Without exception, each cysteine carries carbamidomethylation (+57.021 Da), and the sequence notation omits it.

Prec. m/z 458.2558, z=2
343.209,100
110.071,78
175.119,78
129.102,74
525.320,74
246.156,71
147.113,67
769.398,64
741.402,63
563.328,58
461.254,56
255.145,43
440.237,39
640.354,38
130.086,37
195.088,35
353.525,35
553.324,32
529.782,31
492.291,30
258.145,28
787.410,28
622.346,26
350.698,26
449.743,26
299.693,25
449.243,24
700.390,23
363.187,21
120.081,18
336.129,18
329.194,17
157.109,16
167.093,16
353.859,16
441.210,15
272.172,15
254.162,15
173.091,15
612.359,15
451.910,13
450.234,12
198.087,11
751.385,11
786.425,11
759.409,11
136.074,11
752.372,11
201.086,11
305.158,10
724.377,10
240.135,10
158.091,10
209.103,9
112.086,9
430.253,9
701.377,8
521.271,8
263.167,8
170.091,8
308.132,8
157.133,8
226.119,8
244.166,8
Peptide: RPWLSEK, about even; alternatively RPWSLEK, less likely
Measured neutral mass: 914.497 Da
Assigned peaks (first sequence): y1 147.113, y3 363.187, y6 759.409, b2 254.162, b3 440.237, b4 553.324, b5 640.354, b6 769.398, y1-H2O 129.102, y1-NH3 130.086, y2-H2O 258.145, y6-H2O 741.402, b5-H2O 622.346, b6-H2O 751.385, b6-NH3 752.372, a5 612.359, precursor-H2O²⁺ 449.243, precursor-NH3²⁺ 449.743, immonium R-NH3 112.086

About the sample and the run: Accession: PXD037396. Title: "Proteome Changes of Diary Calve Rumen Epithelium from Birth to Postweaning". The sample was prepared from Bos taurus. Recorded for this sample: strain: Holstein; material: rumen epithelium. Protease for the digest: trypsin. Setup: Q Exactive HF, HCD.